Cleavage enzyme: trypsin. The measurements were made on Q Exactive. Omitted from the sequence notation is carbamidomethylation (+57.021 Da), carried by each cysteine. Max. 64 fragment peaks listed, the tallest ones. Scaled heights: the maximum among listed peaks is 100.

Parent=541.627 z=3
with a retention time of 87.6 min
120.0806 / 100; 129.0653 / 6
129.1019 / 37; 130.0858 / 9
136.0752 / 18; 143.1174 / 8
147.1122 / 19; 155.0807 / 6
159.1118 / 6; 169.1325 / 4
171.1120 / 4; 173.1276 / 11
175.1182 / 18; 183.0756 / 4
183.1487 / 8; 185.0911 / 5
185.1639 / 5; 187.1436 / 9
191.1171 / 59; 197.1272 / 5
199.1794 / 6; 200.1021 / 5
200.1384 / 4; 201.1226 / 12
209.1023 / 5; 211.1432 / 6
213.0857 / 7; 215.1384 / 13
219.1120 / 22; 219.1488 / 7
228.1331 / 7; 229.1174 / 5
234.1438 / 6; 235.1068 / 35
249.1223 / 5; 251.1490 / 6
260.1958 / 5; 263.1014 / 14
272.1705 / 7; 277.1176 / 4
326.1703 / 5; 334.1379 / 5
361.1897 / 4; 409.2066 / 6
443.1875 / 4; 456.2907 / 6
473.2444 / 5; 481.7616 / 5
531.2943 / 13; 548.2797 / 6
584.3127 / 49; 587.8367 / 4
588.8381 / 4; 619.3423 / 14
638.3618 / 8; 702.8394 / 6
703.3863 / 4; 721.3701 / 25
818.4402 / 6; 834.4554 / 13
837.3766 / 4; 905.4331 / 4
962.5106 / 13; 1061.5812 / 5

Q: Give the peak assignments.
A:
- 175.1182: y1 +R
- 272.1705: y2 +P
- 584.3127: y5 +PQS
- 721.3701: y6 +H
- 361.1897: y6++
- 834.4554: y7 +L
- 962.5106: y8 +Q
- 481.7616: y8++
- 1061.5812: y9 +V
- 531.2943: y9++
- 587.8367: y10++ +L
- 638.3618: y11++ +T
- 219.1120: b2 +AF
- 473.2444: y8-NH3++
- 191.1171: a2
- 185.0911: internal SP
- 187.1436: internal TL-CO
- 197.1272: internal TL-H2O
- 200.1384: internal VQ-CO
- 215.1384: internal TL
- 228.1331: internal VQ
- 249.1223: internal FE-CO
- 251.1490: internal LH
- 277.1176: internal FE
- 120.0806: imm. F

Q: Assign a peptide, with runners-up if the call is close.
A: AFETLVQLHPQSPR (99%)
Further peaks fit a co-eluting peptide: DFAQPIFDK (2+), giving y1 147.1122, b2 263.1014, b3 334.1379, y3 409.2066, y5 619.3423, y7 818.4402